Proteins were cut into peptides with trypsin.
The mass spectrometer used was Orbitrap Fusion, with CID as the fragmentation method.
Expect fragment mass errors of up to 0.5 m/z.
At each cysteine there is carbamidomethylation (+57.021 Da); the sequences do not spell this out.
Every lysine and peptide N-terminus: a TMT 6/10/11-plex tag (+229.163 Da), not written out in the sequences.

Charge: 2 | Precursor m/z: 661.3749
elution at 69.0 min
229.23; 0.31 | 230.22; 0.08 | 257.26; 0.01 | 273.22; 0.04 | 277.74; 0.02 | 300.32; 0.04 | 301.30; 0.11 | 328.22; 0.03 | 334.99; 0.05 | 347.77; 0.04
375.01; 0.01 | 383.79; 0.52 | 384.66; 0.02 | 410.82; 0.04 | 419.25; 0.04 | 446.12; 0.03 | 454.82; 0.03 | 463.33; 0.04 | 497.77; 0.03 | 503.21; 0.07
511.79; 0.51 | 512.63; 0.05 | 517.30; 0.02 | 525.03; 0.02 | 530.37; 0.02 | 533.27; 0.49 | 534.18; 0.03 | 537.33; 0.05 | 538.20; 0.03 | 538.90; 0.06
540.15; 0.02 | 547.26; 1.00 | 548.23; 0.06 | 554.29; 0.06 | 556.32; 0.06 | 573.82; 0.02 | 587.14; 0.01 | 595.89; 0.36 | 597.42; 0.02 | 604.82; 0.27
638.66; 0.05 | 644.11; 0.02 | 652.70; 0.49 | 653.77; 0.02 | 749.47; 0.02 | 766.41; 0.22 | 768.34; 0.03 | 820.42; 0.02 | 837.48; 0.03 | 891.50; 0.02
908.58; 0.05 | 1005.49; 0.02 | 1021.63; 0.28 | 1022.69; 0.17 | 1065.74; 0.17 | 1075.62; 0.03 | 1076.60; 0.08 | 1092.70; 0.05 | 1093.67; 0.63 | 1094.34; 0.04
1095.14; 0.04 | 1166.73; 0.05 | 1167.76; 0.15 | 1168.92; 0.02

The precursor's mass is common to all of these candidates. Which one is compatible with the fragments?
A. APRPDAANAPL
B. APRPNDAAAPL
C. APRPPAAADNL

Answer A: APRPDAANAPL. Matches (b and y ions) = 17 for A, 11 for B and 11 for C.

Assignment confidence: 99%
Assignments: 547.26: b9++, 1093.67: b9, 383.79: b5++, 652.70: precursor-H2O++, 595.89: b10++, 229.23: y2, 1021.63: y10, 766.41: b5, 1065.74: a9, 301.30: b1, 1076.60: b9-NH3, 554.29: b3, 556.32: y6, 908.58: b7, 537.33: b3-NH3, 273.22: a1, 300.32: y3, 837.48: b6, 538.20: b3-NH3 isotope, 1075.62: b9-H2O, 891.50: b7-NH3, 749.47: b5-NH3